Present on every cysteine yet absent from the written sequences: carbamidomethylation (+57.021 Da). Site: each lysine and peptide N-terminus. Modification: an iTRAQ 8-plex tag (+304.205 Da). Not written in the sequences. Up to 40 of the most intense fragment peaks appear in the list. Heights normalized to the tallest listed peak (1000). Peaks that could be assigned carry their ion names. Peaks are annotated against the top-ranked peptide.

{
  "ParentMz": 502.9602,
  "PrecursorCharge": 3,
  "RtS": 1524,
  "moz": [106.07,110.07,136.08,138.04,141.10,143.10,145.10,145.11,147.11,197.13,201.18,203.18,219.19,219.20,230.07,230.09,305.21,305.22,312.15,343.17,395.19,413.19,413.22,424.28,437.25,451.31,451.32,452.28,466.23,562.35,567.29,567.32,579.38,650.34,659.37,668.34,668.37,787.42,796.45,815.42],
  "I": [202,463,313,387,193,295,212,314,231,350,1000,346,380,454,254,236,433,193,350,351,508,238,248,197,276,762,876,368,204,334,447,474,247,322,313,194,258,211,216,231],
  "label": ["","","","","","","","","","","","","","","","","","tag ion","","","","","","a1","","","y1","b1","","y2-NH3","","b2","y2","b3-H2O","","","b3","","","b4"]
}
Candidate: FDTFIQK (prob. 0.99)
Modifications: only the fixed ones; Formula: C57[13C]14H111N15[15N]2O18; Precursor mass error: -7.7 ppm; Bonds covered: 6 of 6; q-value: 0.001; Observed mass: 1505.859 Da

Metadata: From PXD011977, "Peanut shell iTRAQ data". Species: Arachis hypogaea. Sample details: run type: fraction series; material: shell; extract: high-pH reversed-phase peptide fraction; itraq channels: mixed treatment conditions. The peptides come from proteins digested with trypsin. Instrument of acquisition: TripleTOF 5600.